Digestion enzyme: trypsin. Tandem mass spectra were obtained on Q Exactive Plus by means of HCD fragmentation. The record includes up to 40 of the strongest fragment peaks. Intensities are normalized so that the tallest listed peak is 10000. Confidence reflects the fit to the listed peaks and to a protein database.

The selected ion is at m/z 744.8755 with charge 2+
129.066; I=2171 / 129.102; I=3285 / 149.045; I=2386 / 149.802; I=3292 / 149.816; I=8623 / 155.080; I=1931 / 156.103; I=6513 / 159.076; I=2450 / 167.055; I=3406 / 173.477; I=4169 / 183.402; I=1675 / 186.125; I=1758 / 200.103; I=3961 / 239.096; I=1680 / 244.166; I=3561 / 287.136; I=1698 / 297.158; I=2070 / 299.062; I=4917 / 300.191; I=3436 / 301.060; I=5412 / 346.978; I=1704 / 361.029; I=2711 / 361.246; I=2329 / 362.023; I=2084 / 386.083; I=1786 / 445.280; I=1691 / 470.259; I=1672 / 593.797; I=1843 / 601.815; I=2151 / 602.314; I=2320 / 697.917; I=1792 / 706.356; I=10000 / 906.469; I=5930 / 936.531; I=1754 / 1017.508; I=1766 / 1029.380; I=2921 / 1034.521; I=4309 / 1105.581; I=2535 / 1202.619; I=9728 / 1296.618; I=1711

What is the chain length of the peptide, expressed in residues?
It has 15 residues.

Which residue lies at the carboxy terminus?
Residue: arginine (R).

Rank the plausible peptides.
GAASPAQK(lac)GTSNATR, probability 90%

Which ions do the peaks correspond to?
- 129.066: b2
- 200.103: b3
- 287.136: b4
- 297.158: PAQ internal
- 601.815: y11^2
- 602.314: y11^2 M+1
- 706.356: y7
- 906.469: y8
- 1017.508: y9-NH3
- 1034.521: y9
- 1105.581: y10
- 1202.619: y11
- 1296.618: b14-H2O